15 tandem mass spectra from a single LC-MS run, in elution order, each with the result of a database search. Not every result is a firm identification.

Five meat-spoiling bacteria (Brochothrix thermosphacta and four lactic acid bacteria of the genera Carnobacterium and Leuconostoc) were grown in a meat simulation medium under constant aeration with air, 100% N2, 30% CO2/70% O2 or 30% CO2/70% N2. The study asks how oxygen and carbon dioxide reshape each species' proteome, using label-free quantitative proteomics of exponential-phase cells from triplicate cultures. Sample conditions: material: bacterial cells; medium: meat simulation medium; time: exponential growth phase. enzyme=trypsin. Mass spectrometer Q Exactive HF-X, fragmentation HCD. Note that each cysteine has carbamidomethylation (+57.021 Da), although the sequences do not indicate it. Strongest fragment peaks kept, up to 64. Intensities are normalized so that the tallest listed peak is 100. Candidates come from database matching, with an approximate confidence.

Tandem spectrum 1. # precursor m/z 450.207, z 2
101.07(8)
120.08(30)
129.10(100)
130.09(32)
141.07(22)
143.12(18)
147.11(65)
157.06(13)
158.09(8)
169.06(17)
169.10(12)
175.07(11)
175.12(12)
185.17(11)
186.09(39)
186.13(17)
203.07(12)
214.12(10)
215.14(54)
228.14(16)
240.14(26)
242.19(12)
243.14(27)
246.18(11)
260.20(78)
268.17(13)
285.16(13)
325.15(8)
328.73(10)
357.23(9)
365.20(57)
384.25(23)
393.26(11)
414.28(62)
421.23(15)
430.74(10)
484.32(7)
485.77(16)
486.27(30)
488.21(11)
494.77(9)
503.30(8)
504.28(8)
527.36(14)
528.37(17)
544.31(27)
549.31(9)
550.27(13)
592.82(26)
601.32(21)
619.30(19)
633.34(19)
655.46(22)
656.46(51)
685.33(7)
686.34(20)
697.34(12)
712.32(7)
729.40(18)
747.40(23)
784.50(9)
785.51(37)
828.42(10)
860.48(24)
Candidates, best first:
#1 SDFEVM(ox)R (90%)
Cleavages seen: 4 of 6
Protein match: Glutamate dehydrogenase (gdhA, A0AAW9K6Q1)
Species: Carnobacterium maltaromaticum
Fragment assignments: 120.08 [immonium F]; 158.09 [y(1)-NH3]; 175.07 [a(2)]; 175.12 [y(1)]; 203.07 [b(2)]; 357.23 [y(3)-CH4SO]; 421.23 [y(3)]; 550.27 [y(4)]; 633.34 [y(5)-CH4SO]; 697.34 [y(5)]
Likely also present: IEKIPAVK (2+), giving 147.11 [y(1)]; 243.14 [b(2)]; 246.18 [y(2)]; 414.28 [y(4)]; 484.32 [b(4)]; 527.36 [y(5)]; 655.46 [y(6)]; 784.50 [y(7)]

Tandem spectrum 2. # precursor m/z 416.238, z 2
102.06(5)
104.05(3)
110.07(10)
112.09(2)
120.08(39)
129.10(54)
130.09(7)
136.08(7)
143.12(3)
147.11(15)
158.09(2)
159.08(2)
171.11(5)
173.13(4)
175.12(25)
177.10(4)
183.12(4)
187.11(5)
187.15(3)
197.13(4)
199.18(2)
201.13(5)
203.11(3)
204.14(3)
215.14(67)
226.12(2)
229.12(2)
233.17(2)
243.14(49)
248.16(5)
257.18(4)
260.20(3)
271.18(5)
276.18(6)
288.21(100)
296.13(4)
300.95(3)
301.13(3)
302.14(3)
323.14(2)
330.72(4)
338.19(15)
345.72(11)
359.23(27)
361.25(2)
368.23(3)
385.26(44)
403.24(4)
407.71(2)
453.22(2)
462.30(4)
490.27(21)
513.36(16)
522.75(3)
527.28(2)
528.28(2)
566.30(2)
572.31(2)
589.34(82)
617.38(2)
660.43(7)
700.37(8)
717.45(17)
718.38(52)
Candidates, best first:
#1 IEVSDIR (99%)
Cleavages seen: 6 of 6
Fragment assignments: 102.06 [immonium E]; 112.09 [immonium R-NH3]; 158.09 [y(1)-NH3]; 175.12 [y(1)]; 187.11 [internal VS]; 201.13 [internal EV-CO]; 215.14 [a(2)]; 229.12 [internal EV]; 243.14 [b(2)]; 271.18 [y(2)-NH3]; 288.21 [y(2)]; 302.14 [internal VSD]; 403.24 [y(3)]; 490.27 [y(4)]; 572.31 [y(5)-NH3]; 589.34 [y(5)]; 700.37 [y(6)-H2O]; 718.38 [y(6)]
Likely also present: LGFKPIR (2+), giving 171.11 [b(2)]; 385.26 [y(3)]; 513.36 [y(4)]; 660.43 [y(5)]; 717.45 [y(6)]

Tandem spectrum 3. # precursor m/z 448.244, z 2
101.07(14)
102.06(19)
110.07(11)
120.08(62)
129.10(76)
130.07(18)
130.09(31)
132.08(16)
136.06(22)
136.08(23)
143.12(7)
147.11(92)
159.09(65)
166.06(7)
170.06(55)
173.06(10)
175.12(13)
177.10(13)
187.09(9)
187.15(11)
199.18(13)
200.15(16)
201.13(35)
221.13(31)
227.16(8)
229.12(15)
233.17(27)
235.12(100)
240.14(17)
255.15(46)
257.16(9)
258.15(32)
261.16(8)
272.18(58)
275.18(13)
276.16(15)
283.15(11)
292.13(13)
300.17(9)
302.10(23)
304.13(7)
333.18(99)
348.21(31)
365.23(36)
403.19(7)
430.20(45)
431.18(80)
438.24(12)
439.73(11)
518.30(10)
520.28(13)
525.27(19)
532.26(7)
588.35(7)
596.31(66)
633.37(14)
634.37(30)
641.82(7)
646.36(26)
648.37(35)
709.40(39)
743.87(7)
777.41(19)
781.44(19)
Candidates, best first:
#1 WLASYQK (99%)
Cleavages seen: 6 of 6
Protein match: GntR family transcriptional regulator (RAK27_10255, A0AAW9JUU5)
Species: Carnobacterium maltaromaticum
Fragment assignments: 101.07 [immonium Q]; 129.10 [y(1)-H2O]; 130.09 [y(1)-NH3]; 136.08 [immonium Y]; 147.11 [y(1)]; 159.09 [immonium W]; 257.16 [y(2)-H2O]; 258.15 [y(2)-NH3]; 272.18 [a(2)]; 275.18 [y(2)]; 300.17 [b(2)]; 438.24 [y(3)]; 439.73 [precursor-NH3²⁺]; 525.27 [y(4)]; 596.31 [y(5)]; 709.40 [y(6)]

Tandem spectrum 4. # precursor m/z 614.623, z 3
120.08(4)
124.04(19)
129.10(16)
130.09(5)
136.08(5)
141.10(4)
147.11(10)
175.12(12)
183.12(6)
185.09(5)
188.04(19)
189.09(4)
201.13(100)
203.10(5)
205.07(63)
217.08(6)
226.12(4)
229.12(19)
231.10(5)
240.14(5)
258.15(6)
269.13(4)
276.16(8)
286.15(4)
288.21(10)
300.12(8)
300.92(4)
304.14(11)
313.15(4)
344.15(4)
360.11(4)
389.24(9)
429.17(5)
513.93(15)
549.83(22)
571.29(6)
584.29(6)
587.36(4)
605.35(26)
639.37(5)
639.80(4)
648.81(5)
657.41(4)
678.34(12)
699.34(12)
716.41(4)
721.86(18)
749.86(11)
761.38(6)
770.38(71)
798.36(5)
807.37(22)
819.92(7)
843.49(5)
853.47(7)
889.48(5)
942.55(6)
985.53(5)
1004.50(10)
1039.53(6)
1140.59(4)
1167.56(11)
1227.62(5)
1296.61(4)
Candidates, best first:
#1 DLDTTEYDEENKIEK (99%)
Cleavages seen: 9 of 14
Protein match: DNA polymerase I (polA, A0AAW9K2K1)
Species: Carnobacterium maltaromaticum
Fragment assignments: 129.10 [y(1)-H2O]; 130.09 [y(1)-NH3]; 136.08 [immonium Y]; 147.11 [y(1)]; 201.13 [a(2)]; 229.12 [b(2)]; 258.15 [y(2)-H2O]; 344.15 [b(3)]; 389.24 [y(3)]; 584.29 [y(9)²⁺]; 639.80 [y(10)-H2O²⁺]; 648.81 [y(10)²⁺]; 699.34 [y(11)²⁺]; 749.86 [y(12)²⁺]; 807.37 [y(13)²⁺]; 889.48 [y(7)]; 1004.50 [y(8)]; 1167.56 [y(9)]; 1296.61 [y(10)]
Likely also present: GM(ox)VPSGASTGEHEAVELR (3+), giving 175.12 [y(1)]; 205.07 [b(2)]; 288.21 [y(2)]; 304.14 [b(3)]; 587.36 [y(5)]; 716.41 [y(6)]; 853.47 [y(7)]; 1039.53 [y(9)]; 1227.62 [y(11)]

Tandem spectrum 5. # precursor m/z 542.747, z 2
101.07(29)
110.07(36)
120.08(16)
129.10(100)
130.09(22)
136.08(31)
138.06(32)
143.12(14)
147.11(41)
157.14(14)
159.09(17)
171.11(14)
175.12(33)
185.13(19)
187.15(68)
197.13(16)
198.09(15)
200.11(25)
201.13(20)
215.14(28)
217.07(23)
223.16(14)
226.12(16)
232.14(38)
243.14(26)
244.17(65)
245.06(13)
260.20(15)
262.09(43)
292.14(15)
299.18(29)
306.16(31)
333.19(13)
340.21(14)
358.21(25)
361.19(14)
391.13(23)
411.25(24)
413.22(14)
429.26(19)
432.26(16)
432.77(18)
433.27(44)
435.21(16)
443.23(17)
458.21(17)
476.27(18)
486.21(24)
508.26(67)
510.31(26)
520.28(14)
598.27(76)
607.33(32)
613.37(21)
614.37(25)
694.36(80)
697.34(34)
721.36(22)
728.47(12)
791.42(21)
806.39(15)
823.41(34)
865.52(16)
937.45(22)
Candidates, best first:
#1 M(ox)NESVFEGR (99%)
Cleavages seen: 8 of 8
Protein match: Ornithine carbamoyltransferase (argF, A0AAW9K323)
Species: Carnobacterium maltaromaticum
Fragment assignments: 120.08 [immonium F]; 175.12 [y(1)]; 198.09 [b(2)-CH4SO]; 232.14 [y(2)]; 245.06 [b(2)-NH3]; 262.09 [b(2)]; 361.19 [y(3)]; 391.13 [b(3)]; 508.26 [y(4)]; 607.33 [y(5)]; 694.36 [y(6)]; 823.41 [y(7)]; 937.45 [y(8)]

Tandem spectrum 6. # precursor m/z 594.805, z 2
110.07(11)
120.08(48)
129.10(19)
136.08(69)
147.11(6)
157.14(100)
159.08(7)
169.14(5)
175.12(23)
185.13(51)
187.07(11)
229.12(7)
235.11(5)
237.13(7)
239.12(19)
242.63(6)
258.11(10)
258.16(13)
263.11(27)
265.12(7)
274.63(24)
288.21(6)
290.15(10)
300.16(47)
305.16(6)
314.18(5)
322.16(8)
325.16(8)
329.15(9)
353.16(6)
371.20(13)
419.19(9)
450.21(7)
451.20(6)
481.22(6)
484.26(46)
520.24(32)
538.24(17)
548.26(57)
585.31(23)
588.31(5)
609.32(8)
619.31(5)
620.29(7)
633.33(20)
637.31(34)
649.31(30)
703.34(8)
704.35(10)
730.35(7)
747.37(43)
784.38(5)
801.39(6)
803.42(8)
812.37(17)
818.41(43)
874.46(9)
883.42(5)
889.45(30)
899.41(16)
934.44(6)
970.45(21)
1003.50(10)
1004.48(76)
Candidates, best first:
#1 ALDAANLTEDR (99%)
Cleavages seen: 9 of 10
Protein match: DUF1129 family protein (RAK27_13035, A0AAW9K756)
Species: Carnobacterium maltaromaticum
Fragment assignments: 157.14 [a(2)]; 159.08 [internal DA-CO]; 175.12 [y(1)]; 185.13 [b(2)]; 187.07 [internal DA]; 229.12 [internal LD]; 258.11 [internal DAA]; 290.15 [y(2)]; 300.16 [b(3)]; 371.20 [b(4)]; 419.19 [y(3)]; 520.24 [y(4)]; 633.33 [y(5)]; 730.35 [y(6)-NH3]; 747.37 [y(6)]; 818.41 [y(7)]; 889.45 [y(8)]; 1004.48 [y(9)]
Likely also present: THNQGVFDAYTPEM(ox)R (3+), giving 239.12 [b(2)]; 322.16 [y(2)]; 451.20 [y(3)]; 481.22 [b(4)]; 538.24 [b(5)]; 548.26 [y(4)]; 637.31 [b(6)]; 649.31 [y(5)]; 784.38 [b(7)]; 812.37 [y(6)]; 883.42 [y(7)]; 899.41 [b(8)]; 970.45 [b(9)]

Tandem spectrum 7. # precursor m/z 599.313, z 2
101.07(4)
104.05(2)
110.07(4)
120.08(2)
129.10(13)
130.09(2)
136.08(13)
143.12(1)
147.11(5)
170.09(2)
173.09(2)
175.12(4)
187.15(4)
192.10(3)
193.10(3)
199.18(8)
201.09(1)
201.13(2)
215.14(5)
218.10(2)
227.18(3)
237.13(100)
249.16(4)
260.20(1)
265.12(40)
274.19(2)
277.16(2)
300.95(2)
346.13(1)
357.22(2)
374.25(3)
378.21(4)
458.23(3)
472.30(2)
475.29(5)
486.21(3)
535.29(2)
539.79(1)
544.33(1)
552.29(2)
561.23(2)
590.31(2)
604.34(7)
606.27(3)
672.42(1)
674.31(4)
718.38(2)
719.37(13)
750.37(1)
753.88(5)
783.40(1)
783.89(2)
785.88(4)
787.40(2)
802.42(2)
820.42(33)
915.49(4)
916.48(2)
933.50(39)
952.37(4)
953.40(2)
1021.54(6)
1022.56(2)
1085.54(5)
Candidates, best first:
#1 TYLTDETNIK (99%)
Cleavages seen: 8 of 9
Protein match: Phosphate acyltransferase (plsX, A0AAW9K0L1)
Species: Carnobacterium maltaromaticum
Fragment assignments: 129.10 [y(1)-H2O]; 130.09 [y(1)-NH3]; 136.08 [immonium Y]; 147.11 [y(1)]; 187.15 [internal LT-CO]; 215.14 [internal LT]; 237.13 [a(2)]; 249.16 [internal YL-CO]; 260.20 [y(2)]; 265.12 [b(2)]; 277.16 [internal YL]; 346.13 [internal TDE]; 357.22 [y(3)-NH3]; 374.25 [y(3)]; 378.21 [b(3)]; 475.29 [y(4)]; 590.31 [precursor-H2O²⁺]; 604.34 [y(5)]; 719.37 [y(6)]; 820.42 [y(7)]; 915.49 [y(8)-H2O]; 916.48 [y(8)-NH3]; 933.50 [y(8)]

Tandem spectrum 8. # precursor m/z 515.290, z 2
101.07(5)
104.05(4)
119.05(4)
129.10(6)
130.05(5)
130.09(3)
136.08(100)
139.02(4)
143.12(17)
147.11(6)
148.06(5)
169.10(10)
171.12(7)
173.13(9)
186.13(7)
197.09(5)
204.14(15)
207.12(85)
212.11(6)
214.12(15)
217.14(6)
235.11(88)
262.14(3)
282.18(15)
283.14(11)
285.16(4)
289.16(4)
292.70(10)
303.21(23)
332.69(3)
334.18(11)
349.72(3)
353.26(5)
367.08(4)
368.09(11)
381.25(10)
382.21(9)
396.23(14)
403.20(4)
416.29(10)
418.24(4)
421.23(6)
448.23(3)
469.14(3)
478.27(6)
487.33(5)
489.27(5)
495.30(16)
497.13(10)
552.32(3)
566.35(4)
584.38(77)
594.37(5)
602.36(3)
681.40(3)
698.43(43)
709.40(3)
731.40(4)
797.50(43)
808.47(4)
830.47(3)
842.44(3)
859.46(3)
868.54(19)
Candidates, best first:
#1 GIQELAGVDK (90%)
Cleavages seen: 7 of 9
Protein match: Copper chaperone CopZ (copZ, A0AAW9JUF5)
Species: Carnobacterium maltaromaticum
Fragment assignments: 101.07 [immonium Q]; 129.10 [y(1)-H2O]; 130.09 [y(1)-NH3]; 143.12 [a(2)]; 147.11 [y(1)]; 171.12 [b(2)]; 262.14 [y(2)]; 418.24 [y(4)]; 421.23 [y(8)-H2O²⁺]; 489.27 [y(5)]; 602.36 [y(6)]; 731.40 [y(7)]; 842.44 [y(8)-NH3]; 859.46 [y(8)]

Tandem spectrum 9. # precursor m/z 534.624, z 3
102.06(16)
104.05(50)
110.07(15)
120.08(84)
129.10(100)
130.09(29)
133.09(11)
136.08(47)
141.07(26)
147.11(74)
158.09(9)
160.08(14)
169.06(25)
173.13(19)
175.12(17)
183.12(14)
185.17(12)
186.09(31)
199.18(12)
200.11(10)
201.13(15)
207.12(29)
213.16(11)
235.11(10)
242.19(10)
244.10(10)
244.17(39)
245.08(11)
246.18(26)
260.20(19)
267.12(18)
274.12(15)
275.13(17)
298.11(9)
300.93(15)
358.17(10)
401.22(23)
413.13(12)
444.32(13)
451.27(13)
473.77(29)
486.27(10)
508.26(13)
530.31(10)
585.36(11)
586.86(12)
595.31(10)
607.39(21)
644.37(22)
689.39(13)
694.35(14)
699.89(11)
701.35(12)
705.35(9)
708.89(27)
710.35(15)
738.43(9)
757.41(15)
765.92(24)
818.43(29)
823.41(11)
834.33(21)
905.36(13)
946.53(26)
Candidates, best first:
#1 ANEDLIKESNEIVK (99%)
Cleavages seen: 10 of 13
Protein match: Ribonuclease J (rnj, A0AAW9K6W0)
Species: Carnobacterium maltaromaticum
Fragment assignments: 102.06 [immonium E]; 129.10 [y(1)-H2O]; 130.09 [y(1)-NH3]; 147.11 [y(1)]; 158.09 [a(2)]; 169.06 [b(2)-NH3]; 186.09 [b(2)]; 246.18 [y(2)]; 298.11 [b(3)-NH3]; 358.17 [internal EDL]; 413.13 [b(4)-NH3]; 473.77 [y(8)²⁺]; 530.31 [y(9)²⁺]; 586.86 [y(10)²⁺]; 644.37 [y(11)²⁺]; 689.39 [y(6)]; 699.89 [y(12)-H2O²⁺]; 708.89 [y(12)²⁺]; 757.41 [y(13)-NH3²⁺]; 765.92 [y(13)²⁺]; 818.43 [y(7)]; 946.53 [y(8)]

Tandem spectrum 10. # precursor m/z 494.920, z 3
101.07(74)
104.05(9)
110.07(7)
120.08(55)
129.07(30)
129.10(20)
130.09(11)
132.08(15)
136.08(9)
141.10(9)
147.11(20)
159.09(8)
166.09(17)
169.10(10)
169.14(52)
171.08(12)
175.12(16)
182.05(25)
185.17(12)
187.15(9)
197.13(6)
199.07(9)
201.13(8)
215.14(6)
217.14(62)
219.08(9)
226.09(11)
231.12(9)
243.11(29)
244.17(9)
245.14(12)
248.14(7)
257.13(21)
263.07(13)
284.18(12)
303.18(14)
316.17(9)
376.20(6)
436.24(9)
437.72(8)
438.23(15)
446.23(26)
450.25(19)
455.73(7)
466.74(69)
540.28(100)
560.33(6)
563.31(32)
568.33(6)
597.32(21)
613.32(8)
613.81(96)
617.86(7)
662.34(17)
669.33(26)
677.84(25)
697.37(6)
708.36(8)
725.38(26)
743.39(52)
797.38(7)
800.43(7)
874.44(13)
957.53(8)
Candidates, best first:
#1 GAQFFGGRPEFGGR (99%)
Cleavages seen: 8 of 13
Protein match: MarR family transcriptional regulator (RAK27_07735, A0AAW9JPI0)
Species: Carnobacterium maltaromaticum
Fragment assignments: 101.07 [a(2)]; 120.08 [immonium F]; 129.07 [b(2)]; 175.12 [y(1)]; 257.13 [b(3)]; 436.24 [y(4)]; 438.23 [y(8)²⁺]; 466.74 [y(9)²⁺]; 540.28 [y(10)²⁺]; 613.81 [y(11)²⁺]; 662.34 [y(6)]; 669.33 [y(12)-NH3²⁺]; 677.84 [y(12)²⁺]; 800.43 [y(7)-H2O]

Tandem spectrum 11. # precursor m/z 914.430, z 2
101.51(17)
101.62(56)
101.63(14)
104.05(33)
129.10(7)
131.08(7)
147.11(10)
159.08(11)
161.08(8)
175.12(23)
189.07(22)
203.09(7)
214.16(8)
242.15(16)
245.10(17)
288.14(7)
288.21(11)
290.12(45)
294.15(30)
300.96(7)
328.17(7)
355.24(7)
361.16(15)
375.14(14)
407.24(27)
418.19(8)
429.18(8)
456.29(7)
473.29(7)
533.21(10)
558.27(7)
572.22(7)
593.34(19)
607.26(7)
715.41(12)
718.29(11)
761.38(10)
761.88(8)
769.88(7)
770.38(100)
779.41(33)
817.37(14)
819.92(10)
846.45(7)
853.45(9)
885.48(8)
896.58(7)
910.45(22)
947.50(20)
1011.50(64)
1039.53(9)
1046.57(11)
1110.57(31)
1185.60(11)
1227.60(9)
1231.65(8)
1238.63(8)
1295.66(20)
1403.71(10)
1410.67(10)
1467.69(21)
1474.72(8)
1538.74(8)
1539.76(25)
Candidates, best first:
#1 SAMAGDGQVTMGESVIM(ox)K (99%)
Cleavages seen: 14 of 17
Protein match: ATP-dependent protease subunit HslV (hslV, A0AAW9K8L6)
Species: Carnobacterium maltaromaticum
Fragment assignments: 104.05 [immonium M]; 129.10 [y(1)-H2O]; 131.08 [a(2)]; 147.11 [y(1)]; 159.08 [b(2)]; 161.08 [internal MG-CO]; 189.07 [internal MG]; 203.09 [internal AM]; 290.12 [b(3)]; 294.15 [y(2)]; 361.16 [b(4)]; 375.14 [internal MAGD]; 407.24 [y(3)]; 533.21 [b(6)]; 572.22 [b(7)-H2O]; 593.34 [y(5)]; 715.41 [y(7)-CH4SO]; 718.29 [b(8)]; 769.88 [y(15)²⁺]; 779.41 [y(7)]; 817.37 [b(9)]; 846.45 [y(8)-CH4SO]; 910.45 [y(8)]; 947.50 [y(9)-CH4SO]; 1011.50 [y(9)]; 1046.57 [y(10)-CH4SO]; 1110.57 [y(10)]; 1231.65 [y(12)-CH4SO]; 1238.63 [y(11)]; 1295.66 [y(12)]; 1410.67 [y(13)]; 1467.69 [y(14)]; 1538.74 [y(15)]

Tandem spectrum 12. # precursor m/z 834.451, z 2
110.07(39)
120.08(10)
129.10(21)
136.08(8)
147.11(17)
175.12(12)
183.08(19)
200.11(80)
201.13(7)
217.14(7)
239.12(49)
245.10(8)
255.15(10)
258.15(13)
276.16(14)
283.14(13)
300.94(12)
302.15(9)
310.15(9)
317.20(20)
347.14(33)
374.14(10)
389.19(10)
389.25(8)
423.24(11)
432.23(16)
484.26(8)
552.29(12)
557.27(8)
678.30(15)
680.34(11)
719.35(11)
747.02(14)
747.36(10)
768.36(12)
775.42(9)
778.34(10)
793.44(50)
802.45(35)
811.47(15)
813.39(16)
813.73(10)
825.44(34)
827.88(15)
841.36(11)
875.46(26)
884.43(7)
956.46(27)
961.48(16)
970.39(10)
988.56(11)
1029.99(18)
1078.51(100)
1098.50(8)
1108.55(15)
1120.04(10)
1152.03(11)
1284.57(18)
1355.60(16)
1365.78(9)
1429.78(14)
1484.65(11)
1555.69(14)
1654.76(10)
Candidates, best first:
#1 HTALEQLPM(ox)ELIEK (99%)
Cleavages seen: 9 of 13
Protein match: Fe-S cluster assembly protein SufD (sufD, A0AAW9JWN3)
Species: Carnobacterium maltaromaticum
Fragment assignments: 110.07 [immonium H]; 129.10 [y(1)-H2O]; 147.11 [y(1)]; 239.12 [b(2)]; 258.15 [y(2)-H2O]; 276.16 [y(2)]; 310.15 [b(3)]; 374.14 [internal PM(ox)E]; 389.25 [y(3)]; 423.24 [b(4)]; 552.29 [b(5)]; 680.34 [b(6)]; 775.42 [b(7)-H2O]; 793.44 [b(7)]; 802.45 [precursor-CH4SO²⁺]; 811.47 [y(7)-CH4SO]; 825.44 [precursor-H2O²⁺]; 875.46 [y(7)]; 988.56 [y(8)]; 1365.78 [y(12)-CH4SO]; 1429.78 [y(12)]

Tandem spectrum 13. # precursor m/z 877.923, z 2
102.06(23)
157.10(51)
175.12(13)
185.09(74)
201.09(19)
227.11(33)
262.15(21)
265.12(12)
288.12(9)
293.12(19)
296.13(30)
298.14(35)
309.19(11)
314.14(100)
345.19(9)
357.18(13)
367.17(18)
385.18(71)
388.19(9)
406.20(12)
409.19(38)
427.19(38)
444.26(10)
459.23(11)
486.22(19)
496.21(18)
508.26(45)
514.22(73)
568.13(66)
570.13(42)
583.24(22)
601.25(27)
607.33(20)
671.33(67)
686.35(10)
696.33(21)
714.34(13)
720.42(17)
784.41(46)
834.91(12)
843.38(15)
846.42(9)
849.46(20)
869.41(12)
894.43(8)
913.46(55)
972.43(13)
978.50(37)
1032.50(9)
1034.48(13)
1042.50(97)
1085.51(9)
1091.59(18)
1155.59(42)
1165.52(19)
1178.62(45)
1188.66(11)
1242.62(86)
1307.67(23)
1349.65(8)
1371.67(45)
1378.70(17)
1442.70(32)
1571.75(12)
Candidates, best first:
#1 EYLALMDEESANEIK (90%)
Cleavages seen: 4 of 14
Protein match: Magnesium transporter MgtE (mgtE, A0AAW9K256)
Species: Carnobacterium maltaromaticum
Fragment assignments: 102.06 [a(1)]; 265.12 [a(2)]; 293.12 [b(2)]; 388.19 [b(3)-H2O]; 406.20 [b(3)]; 459.23 [b(4)-H2O]; 869.41 [precursor-NH3²⁺]; 1034.48 [y(9)]; 1165.52 [y(10)]

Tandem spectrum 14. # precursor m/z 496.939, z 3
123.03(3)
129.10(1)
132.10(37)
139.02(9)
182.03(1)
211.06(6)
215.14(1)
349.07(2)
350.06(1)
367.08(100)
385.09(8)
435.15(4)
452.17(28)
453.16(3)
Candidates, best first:
#1 LEDEKWLEWLK (60%)
#2 anything else (40%)
Fragment assignments: 129.10 [y(1)-H2O]; 215.14 [a(2)]

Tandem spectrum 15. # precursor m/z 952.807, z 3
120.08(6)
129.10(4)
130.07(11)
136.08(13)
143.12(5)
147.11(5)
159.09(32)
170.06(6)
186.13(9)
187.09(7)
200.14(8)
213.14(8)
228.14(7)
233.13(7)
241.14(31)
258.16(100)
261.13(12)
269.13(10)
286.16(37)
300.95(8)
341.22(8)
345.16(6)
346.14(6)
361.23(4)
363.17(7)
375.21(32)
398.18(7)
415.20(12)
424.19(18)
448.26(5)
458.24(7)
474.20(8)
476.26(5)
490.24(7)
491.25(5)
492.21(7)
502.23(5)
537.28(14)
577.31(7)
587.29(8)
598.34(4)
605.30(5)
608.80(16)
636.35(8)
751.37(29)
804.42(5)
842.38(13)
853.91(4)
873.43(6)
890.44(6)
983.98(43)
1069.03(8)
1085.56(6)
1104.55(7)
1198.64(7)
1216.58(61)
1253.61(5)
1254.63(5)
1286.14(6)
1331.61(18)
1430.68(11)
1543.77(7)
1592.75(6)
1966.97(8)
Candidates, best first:
#1 WVESFAGIPYYLVDPGEEWKDPMK (99%)
Cleavages seen: 15 of 23
Protein match: 2-succinyl-5-enolpyruvyl-6-hydroxy-3-cyclohexene-1-carboxylate synthase (menD, A0AAW9JUB2)
Species: Carnobacterium maltaromaticum
Fragment assignments: 120.08 [immonium F]; 129.10 [y(1)-H2O]; 136.08 [immonium Y]; 147.11 [y(1)]; 159.09 [immonium W]; 258.16 [a(2)]; 261.13 [y(2)-NH3]; 286.16 [b(2)]; 363.17 [internal SFAG]; 375.21 [y(3)]; 415.20 [b(3)]; 424.19 [internal PYY]; 490.24 [y(4)]; 491.25 [internal YLVD]; 502.23 [b(4)]; 537.28 [internal IPYY]; 608.80 [y(10)²⁺]; 636.35 [internal PYYLV]; 751.37 [internal PYYLVD]; 804.42 [y(6)]; 853.91 [y(14)²⁺]; 890.44 [b(8)]; 983.98 [y(16)²⁺]; 1069.03 [y(18)²⁺]; 1104.55 [y(19)²⁺]; 1216.58 [y(10)]; 1331.61 [y(11)]; 1430.68 [y(12)]; 1543.77 [y(13)]; 1966.97 [y(16)]